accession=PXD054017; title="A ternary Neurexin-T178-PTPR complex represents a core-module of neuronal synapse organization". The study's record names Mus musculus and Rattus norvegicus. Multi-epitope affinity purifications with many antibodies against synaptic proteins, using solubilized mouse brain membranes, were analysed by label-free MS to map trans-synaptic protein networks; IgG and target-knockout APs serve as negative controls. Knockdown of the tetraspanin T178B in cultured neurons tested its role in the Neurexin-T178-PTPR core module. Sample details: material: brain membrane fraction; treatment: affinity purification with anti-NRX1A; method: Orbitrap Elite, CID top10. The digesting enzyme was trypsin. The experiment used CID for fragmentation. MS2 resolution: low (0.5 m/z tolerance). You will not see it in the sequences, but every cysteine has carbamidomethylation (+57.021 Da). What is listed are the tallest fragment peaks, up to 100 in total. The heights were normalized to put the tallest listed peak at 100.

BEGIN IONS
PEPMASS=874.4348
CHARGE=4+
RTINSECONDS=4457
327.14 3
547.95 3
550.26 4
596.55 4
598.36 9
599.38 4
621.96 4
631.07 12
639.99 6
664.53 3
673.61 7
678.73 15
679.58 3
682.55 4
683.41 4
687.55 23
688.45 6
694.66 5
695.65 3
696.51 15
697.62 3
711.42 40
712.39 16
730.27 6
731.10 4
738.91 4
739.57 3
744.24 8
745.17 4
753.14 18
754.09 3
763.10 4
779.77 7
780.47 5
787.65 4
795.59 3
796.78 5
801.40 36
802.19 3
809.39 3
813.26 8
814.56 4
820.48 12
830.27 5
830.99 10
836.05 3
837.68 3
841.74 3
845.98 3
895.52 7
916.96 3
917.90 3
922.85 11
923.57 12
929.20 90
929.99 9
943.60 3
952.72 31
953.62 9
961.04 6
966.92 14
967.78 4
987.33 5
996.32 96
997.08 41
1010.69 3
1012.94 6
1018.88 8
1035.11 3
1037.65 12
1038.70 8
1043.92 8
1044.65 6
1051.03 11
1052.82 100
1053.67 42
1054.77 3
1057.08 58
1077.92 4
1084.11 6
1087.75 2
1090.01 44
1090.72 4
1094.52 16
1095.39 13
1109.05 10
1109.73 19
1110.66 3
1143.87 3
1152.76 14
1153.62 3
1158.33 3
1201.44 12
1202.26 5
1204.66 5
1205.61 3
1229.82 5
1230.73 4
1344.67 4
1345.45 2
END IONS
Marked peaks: 813.26 y7, 1044.65 y9, 1204.66 y10, 952.72 y17++, 996.32 y18++, 1052.82 y19++, 1109.05 y20++, 1152.76 y21++, 1201.44 y22++, 801.40 y22+++, 1229.82 y23++, 820.48 y23+++, 809.39 b7, 923.57 b9, 1037.65 b10, 1094.52 b11, 696.51 b14++, 753.14 b15++, 1018.88 b20++, 1090.01 b22++ or y31+++, 1038.70 b10 M+1, 1095.39 b11 M+1, 1205.61 y10 M+1
Interpretation: DLVN[Deamidated]RLPGGNGPSILSDETVAAICCALHEVTSK
P(correct): 40%
Lower-ranked matches: DLVNRLPGGN[Deamidated]GPSILSDETVAAICCALHEVTSK, probability 35%
Measured neutral mass: 3493.710 Da